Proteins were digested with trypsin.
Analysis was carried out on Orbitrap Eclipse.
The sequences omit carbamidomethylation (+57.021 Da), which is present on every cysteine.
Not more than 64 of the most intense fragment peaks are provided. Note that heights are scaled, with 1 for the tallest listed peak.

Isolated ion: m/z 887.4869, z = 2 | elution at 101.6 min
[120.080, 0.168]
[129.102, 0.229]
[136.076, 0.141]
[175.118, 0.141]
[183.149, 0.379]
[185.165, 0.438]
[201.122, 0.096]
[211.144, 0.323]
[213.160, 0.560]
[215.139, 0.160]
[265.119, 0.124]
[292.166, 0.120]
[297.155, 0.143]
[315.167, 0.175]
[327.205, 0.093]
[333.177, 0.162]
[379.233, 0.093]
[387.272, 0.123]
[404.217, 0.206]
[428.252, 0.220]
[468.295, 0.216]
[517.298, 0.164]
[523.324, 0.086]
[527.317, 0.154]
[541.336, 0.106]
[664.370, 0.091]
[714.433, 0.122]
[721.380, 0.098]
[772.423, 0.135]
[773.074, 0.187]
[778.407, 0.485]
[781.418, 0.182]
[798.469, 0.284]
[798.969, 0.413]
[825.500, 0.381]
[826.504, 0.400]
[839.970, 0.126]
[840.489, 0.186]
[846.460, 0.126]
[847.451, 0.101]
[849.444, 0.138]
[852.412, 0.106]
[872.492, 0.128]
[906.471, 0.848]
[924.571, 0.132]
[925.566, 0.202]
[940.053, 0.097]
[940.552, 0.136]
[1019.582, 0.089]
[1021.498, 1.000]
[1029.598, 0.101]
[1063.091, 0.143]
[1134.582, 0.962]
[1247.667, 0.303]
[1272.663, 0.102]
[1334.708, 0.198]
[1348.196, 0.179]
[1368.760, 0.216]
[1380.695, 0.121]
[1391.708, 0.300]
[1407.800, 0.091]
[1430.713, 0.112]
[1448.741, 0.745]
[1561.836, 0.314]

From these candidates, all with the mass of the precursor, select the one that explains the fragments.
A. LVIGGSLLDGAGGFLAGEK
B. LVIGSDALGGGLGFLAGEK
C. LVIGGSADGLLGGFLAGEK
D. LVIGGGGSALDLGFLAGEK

Final answer: A, LVIGGSLLDGAGGFLAGEK. In terms of matched b and y ions, the counts are 18 for A, 10 for B, 14 for C and 11 for D.

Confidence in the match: highly likely, 90%
Interpreted peaks:
120.080: immonium F
129.102: y1-H2O
185.165: a2
201.122: SL internal
213.160: b2
315.167: y3-H2O
327.205: VIGG internal
333.177: y3
404.217: y4
517.298: y5
527.317: b6
664.370: y6
721.380: y7
772.423: y17-H2O++
778.407: y8
781.418: y17++
849.444: y9
906.471: y10
1021.498: y11
1134.582: y12
1247.667: y13
1334.708: y14
1391.708: y15
1430.713: y16-H2O
1448.741: y16
1561.836: y17